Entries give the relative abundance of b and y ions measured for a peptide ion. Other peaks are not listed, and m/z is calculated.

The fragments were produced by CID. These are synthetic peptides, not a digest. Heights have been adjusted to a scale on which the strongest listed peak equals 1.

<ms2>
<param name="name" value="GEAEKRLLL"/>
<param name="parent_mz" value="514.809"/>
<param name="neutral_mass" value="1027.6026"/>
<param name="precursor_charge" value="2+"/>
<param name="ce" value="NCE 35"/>
<m_z>187.071 245.186 258.108 321.737 336.177 358.270 386.258 387.151 392.719 421.777 449.261 486.298 642.466 671.347 771.509 784.431 842.546 897.515</m_z>
<rel>0.14 0.07 0.08 0.07 0.02 0.01 0.06 0.07 0.09 0.98 0.42 1.00 0.30 0.06 0.13 0.15 0.14 0.04</rel>
<annotation>"b2+" "y2+" "b3+" "y5++" "b6++" "y3+" "y6++" "b4+" "b7++" "y7++" "b8++" "y8++" "y5+" "b6+" "y6+" "b7+" "y7+" "b8+"</annotation>
</ms2>

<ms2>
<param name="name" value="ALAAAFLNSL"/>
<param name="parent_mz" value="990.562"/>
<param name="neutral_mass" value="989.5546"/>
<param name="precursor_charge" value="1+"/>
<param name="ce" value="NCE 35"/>
<m_z>327.203 333.177 398.240 446.261 545.308 593.329 658.392 664.366 735.404 772.435 806.441 859.467</m_z>
<rel>0.01 0.02 0.05 0.05 0.44 0.18 0.67 0.09 0.13 0.35 0.12 1.00</rel>
<annotation>"b4+" "y3+" "b5+" "y4+" "b6+" "y5+" "b7+" "y6+" "y7+" "b8+" "y8+" "b9+"</annotation>
</ms2>

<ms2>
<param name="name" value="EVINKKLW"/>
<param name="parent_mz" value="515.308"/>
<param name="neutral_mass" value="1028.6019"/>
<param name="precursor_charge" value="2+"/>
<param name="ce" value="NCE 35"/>
<m_z>205.097 229.118 292.674 318.181 342.202 344.711 356.721 401.253 413.263 446.276 450.787 456.245 574.371 584.340 688.414 712.435 801.498 825.519</m_z>
<rel>0.88 0.32 0.17 0.40 0.05 0.18 0.02 1.00 0.28 0.29 0.71 0.08 0.28 0.08 0.69 0.32 0.74 0.86</rel>
<annotation>"y1+" "b2+" "b5++" "y2+" "b3+" "y5++" "b6++" "y6++" "b7++" "y3+" "y7++" "b4+" "y4+" "b5+" "y5+" "b6+" "y6+" "b7+"</annotation>
</ms2>

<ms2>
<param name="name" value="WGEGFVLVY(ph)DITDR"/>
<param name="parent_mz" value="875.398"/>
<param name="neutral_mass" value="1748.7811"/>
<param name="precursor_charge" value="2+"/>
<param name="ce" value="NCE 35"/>
<m_z>290.146 373.151 391.194 430.172 481.205 504.278 537.747 577.241 587.281 619.305 660.815 676.309 689.326 753.847 782.358 789.393 862.334 888.461 961.403 1074.487 1131.491 1173.555 1246.518 1320.624 1359.602 1377.645 1460.650 1506.688 1575.677</m_z>
<rel>0.01 0.16 0.10 0.04 0.02 0.15 0.11 0.13 0.05 0.17 0.03 0.29 0.11 0.06 0.15 0.36 0.94 0.18 0.65 1.00 0.07 0.40 0.07 0.05 0.09 0.16 0.05 0.02 0.05</rel>
<annotation>"y2+" "b3+" "y3+" "b4+" "y7++" "y4+" "y8++" "b5+" "y9++" "y5+" "y10++" "b6+" "y11++" "y12++" "y13++" "b7+" "y6+" "b8+" "y7+" "y8+" "b9+" "y9+" "b10+" "y10+" "b11+" "y11+" "b12+" "y12+" "b13+"</annotation>
</ms2>

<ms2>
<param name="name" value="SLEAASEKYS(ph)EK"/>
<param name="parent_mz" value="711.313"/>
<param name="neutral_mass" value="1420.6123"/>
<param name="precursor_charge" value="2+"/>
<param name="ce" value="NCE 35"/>
<m_z>201.123 276.155 330.166 401.203 408.709 432.181 443.154 472.240 475.697 490.240 511.216 546.734 559.272 606.217 611.255 638.261 667.797 688.315 734.312 816.410 863.355 950.387 979.473 1021.424 1092.461 1146.471 1221.504 1275.514</m_z>
<rel>0.06 0.20 0.32 0.35 0.05 0.02 0.42 0.36 0.04 0.08 0.10 0.40 0.19 0.23 0.60 0.17 0.32 0.49 0.35 0.20 0.23 1.00 0.55 0.60 0.44 0.05 0.07 0.27</rel>
<annotation>"b2+" "y2+" "b3+" "b4+" "b8++" "y6++" "y3+" "b5+" "y7++" "b9++" "y8++" "y9++" "b6+" "y4+" "y10++" "b11++" "y11++" "b7+" "y5+" "b8+" "y6+" "y7+" "b9+" "y8+" "y9+" "b10+" "y10+" "b11+"</annotation>
</ms2>

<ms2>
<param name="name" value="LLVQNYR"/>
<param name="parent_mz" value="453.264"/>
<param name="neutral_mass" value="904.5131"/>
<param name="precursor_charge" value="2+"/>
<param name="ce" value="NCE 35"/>
<m_z>175.119 227.175 326.244 338.182 340.180 396.722 568.345 580.284 679.352 792.436</m_z>
<rel>0.05 0.40 0.10 0.04 0.27 0.05 0.01 0.46 1.00 0.05</rel>
<annotation>"y1+" "b2+" "b3+" "y2+" "y5++" "y6++" "b5+" "y4+" "y5+" "y6+"</annotation>
</ms2>

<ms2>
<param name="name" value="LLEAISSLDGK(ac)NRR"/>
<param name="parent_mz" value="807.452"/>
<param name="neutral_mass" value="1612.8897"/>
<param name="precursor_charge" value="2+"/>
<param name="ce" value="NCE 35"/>
<m_z>356.218 427.255 450.754 494.270 537.786 540.339 585.324 594.328 615.369 627.371 629.847 672.390 694.368 714.403 720.396 750.910 787.417 827.487 900.501 942.514 1074.565 1169.641 1439.785</m_z>
<rel>0.02 0.12 0.01 0.02 0.02 0.06 0.01 0.03 0.01 0.04 0.29 1.00 0.04 0.06 0.01 0.03 0.02 0.03 0.02 0.16 0.01 0.01 0.05</rel>
<annotation>"b3+" "b4+" "y7++" "y8++" "y9++" "b5+" "b11++" "y10++" "y4+" "b6+" "y11++" "y5+" "y12++" "b7+" "b13++" "y13++" "y6+" "b8+" "y7+" "b9+" "y9+" "b11+" "b13+"</annotation>
</ms2>

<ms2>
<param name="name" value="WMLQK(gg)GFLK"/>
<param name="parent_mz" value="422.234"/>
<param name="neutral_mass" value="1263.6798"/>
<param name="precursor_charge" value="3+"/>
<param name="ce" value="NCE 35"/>
<m_z>130.602 147.113 204.136 232.647 260.197 318.127 353.716 401.207 407.265 417.745 429.718 431.211 464.287 474.287 503.252 539.807 559.270 706.425 801.408 834.483 858.429</m_z>
<rel>0.09 0.21 0.03 0.02 0.17 0.28 0.61 0.18 0.42 0.02 0.03 0.11 0.91 0.97 0.10 1.00 0.46 0.12 0.02 0.02 0.01</rel>
<annotation>"y2++" "y1+" "y3++" "y4++" "y2+" "b2+" "y5++" "b5++" "y3+" "y6++" "b6++" "b3+" "y4+" "y7++" "b7++" "y8++" "b4+" "y5+" "b5+" "y6+" "b6+"</annotation>
</ms2>

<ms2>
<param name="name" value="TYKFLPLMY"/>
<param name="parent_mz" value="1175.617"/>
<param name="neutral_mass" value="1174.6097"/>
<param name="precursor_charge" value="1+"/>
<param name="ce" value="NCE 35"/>
<m_z>393.213 523.258 540.282 636.343 653.366 750.419 783.411 863.503 911.506 994.543</m_z>
<rel>0.02 0.32 0.10 0.12 0.93 0.05 0.03 0.22 0.12 1.00</rel>
<annotation>"b3+" "y4+" "b4+" "y5+" "b5+" "b6+" "y6+" "b7+" "y7+" "b8+"</annotation>
</ms2>

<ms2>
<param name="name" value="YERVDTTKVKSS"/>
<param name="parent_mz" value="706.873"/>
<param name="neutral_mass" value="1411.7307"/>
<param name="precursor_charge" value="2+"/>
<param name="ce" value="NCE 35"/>
<m_z>321.177 420.245 449.214 497.254 546.788 548.340 560.820 610.835 649.388 654.351 663.310 750.436 764.357 865.463 964.531 993.500 1092.568</m_z>
<rel>0.13 0.07 0.03 0.07 0.47 0.06 0.11 1.00 0.04 0.35 0.41 0.18 0.04 0.12 0.02 0.44 0.31</rel>
<annotation>"y3+" "y4+" "b3+" "b8++" "b9++" "y5+" "y10++" "b10++" "y6+" "b11++" "b5+" "y7+" "b6+" "y8+" "y9+" "b8+" "b9+"</annotation>
</ms2>

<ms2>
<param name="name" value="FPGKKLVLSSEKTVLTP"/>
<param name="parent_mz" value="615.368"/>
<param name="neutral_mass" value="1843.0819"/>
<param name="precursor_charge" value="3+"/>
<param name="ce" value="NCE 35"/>
<m_z>217.118 442.292 529.324 593.845 658.413 757.951 814.493 865.017</m_z>
<rel>0.02 0.02 0.01 0.02 0.01 0.03 0.19 1.00</rel>
<annotation>"y2+" "b8++" "b10++" "b11++" "y6+" "b14++" "b15++" "b16++"</annotation>
</ms2>

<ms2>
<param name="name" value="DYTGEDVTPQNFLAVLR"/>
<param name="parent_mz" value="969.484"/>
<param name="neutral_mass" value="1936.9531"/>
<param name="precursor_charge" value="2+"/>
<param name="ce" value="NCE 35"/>
<m_z>288.203 387.271 458.309 566.209 571.393 681.236 718.461 780.305 830.439 832.504 881.352 960.562 1057.615 1106.464 1158.663 1257.731 1367.575 1372.758 1480.659 1551.696 1650.765 1763.849</m_z>
<rel>0.03 0.04 0.07 0.04 0.05 0.04 0.04 0.23 0.05 0.04 0.33 0.04 1.00 0.01 0.58 0.07 0.02 0.08 0.03 0.03 0.05 0.02</rel>
<annotation>"y2+" "y3+" "y4+" "b5+" "y5+" "b6+" "y6+" "b7+" "y15++" "y7+" "b8+" "y8+" "y9+" "b10+" "y10+" "y11+" "b12+" "y12+" "b13+" "b14+" "b15+" "b16+"</annotation>
</ms2>